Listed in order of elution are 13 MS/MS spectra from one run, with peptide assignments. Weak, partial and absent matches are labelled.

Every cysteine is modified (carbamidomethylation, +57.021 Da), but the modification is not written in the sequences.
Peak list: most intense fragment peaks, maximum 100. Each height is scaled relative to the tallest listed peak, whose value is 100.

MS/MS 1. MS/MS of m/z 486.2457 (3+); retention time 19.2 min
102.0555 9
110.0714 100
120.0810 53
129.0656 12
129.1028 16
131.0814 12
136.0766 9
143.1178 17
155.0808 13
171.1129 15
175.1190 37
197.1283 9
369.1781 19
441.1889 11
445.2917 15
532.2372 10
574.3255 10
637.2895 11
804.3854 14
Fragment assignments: none made
Sequence: not identified

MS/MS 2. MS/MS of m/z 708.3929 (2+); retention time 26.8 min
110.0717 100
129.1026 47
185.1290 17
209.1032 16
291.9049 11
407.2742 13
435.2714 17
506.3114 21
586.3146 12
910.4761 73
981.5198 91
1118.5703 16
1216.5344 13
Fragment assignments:
110.07	imm. H
185.13	b2+
209.10	internal HA
407.27	a4+
435.27	b4+
506.31	b5+
910.48	y8+
981.52	y9+
1118.57	y10+
Sequence: ALLHAAEVAEHVR - 90%

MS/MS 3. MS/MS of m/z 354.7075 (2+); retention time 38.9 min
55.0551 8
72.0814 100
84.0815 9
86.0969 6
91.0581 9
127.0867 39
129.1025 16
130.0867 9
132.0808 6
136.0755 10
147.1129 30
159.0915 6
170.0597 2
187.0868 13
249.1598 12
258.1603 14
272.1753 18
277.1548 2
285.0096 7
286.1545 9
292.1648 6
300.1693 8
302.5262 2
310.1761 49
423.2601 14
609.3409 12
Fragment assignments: none made
Sequence: none found

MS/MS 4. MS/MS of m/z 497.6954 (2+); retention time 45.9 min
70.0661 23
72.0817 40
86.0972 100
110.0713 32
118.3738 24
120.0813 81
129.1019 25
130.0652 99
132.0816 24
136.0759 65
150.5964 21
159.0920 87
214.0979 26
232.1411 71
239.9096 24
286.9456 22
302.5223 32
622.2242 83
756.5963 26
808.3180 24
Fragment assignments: none made
Sequence: unidentified

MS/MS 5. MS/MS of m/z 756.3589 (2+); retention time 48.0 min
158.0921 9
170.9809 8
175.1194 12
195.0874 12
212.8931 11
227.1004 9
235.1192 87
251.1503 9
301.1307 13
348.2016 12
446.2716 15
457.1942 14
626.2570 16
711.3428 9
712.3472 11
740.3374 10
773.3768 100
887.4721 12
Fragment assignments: none made
Sequence: no peptide assigned

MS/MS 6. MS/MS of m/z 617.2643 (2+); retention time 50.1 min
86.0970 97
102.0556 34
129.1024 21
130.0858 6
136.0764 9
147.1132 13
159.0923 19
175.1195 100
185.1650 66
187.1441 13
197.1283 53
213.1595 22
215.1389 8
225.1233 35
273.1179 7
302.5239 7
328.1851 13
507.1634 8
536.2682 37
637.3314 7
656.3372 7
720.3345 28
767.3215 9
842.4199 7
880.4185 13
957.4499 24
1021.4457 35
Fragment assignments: none made
Sequence: no peptide assigned

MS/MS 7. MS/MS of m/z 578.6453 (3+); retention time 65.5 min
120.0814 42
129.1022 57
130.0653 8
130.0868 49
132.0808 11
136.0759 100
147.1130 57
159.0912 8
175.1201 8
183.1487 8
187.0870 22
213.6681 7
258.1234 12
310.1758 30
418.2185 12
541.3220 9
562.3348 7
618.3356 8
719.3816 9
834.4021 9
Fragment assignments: none made
Sequence: no confident match

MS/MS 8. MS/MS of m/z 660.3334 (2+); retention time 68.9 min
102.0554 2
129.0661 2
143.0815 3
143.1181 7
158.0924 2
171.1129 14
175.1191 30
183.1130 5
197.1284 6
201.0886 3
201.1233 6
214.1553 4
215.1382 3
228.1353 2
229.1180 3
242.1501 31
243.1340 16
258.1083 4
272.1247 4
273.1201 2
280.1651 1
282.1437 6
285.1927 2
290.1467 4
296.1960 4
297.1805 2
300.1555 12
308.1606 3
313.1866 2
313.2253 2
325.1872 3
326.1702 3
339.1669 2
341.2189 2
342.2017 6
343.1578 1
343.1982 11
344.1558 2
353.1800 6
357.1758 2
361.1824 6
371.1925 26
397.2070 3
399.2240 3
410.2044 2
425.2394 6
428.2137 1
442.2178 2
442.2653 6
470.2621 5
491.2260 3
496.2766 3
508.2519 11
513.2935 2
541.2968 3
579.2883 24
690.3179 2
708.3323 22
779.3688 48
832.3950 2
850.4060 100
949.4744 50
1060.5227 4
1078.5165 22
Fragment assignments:
102.06	imm. E
129.07	b2+
143.08	internal AA
143.12	internal GL-CO
158.09	y1-NH3+
171.11	internal GL
175.12	y1+
201.09	internal AE
201.12	internal EV-CO
214.16	a3+
215.14	internal LE-CO
229.12	internal EV
242.15	b3+
243.13	internal LE
272.12	internal AAE
273.12	y2-NH3+
282.14	internal GLE-H2O
290.15	y2+
300.16	internal GLE
342.20	internal LEV
343.20	a4+
344.16	y3-NH3+
353.18	b4-H2O+
361.18	y3+
371.19	b4+
399.22	internal GLEV
442.27	a5+
470.26	b5+
491.23	y4-NH3+
508.25	y4+
541.30	b6+
579.29	y5+
690.32	y6-H2O+
708.33	y6+
779.37	y7+
832.40	y8-H2O+
850.41	y8+
949.47	y9+
1078.52	y10+
Sequence: AGLEVAAEAFADR - 99%

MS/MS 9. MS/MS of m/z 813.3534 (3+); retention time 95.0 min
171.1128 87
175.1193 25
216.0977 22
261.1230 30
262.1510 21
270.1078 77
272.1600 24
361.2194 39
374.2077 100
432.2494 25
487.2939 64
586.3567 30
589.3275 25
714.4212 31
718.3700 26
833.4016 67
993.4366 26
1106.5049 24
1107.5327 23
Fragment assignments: none made
Sequence: no reliable match

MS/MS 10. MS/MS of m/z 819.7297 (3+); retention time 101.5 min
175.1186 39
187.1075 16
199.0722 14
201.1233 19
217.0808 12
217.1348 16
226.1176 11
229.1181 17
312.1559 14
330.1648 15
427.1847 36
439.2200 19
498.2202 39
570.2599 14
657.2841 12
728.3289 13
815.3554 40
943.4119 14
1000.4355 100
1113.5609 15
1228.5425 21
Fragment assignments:
199.07	b2-H2O+
201.12	internal SL
217.08	b2+
229.12	internal LD
312.16	b3-H2O+
330.16	b3+
427.18	b4-H2O+
439.22	y3+
498.22	b5-H2O+
570.26	y4+
657.28	y5+
728.33	y6+
815.36	y7+
943.41	y8+
1000.44	y9+
1228.54	y11+
Sequence: ESLDAIGIDTTLDIGQSASMYEK - 90%

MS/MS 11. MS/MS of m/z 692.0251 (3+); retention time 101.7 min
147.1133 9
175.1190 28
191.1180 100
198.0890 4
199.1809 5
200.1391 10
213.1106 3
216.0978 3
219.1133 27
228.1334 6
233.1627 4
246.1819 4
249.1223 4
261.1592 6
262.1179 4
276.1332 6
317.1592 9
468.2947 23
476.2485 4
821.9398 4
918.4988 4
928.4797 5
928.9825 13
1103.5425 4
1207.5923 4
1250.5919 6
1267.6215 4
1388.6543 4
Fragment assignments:
175.12	y1+
191.12	a2+
198.09	internal GGT-H2O
216.10	internal GGT
219.11	b2+
233.16	internal FL-CO
249.12	internal TF
261.16	internal FL
262.12	internal FGG
276.13	b3+
468.29	y4+
918.50	y7+
928.48	y16++
1103.54	y9-NH3+
1250.59	y10-NH3+
1267.62	y10+
Sequence: AFGGTFLIFSDYMRPPVR - 90%

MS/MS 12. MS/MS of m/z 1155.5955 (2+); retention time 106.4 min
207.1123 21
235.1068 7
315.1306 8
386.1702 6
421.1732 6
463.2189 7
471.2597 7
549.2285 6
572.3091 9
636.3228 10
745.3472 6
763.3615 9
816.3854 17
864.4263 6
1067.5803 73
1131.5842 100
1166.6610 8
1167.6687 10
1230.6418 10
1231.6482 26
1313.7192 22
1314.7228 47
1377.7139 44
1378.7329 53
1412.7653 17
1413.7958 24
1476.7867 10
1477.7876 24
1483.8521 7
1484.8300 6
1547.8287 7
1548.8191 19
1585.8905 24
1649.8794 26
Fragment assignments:
207.11	a2+
235.11	b2+
315.13	internal DAGA
463.22	b4+
471.26	y4-H2O+
636.32	y5+
745.35	b8-H2O+
763.36	b8+
816.39	b9-H2O+
864.43	y7+
1067.58	y10-CH4SO+
1131.58	y10+
1230.64	y11+
1313.72	y12-CH4SO+
1377.71	y12+
1476.79	y13+
1547.83	y14+
Sequence: AYLDAGATAVFVPGILDM[+15.9949]NVTR - 90%

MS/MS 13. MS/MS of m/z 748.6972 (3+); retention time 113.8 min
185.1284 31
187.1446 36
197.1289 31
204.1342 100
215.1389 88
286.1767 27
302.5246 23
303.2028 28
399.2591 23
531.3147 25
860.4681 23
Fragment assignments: none made
Sequence: unidentified

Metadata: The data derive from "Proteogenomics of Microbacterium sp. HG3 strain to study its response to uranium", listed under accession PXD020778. The sample was prepared from Microbacterium sp. Conditions of this sample: strain: HG3. Peptides were generated by digestion with trypsin. Instrument | Q Exactive HF.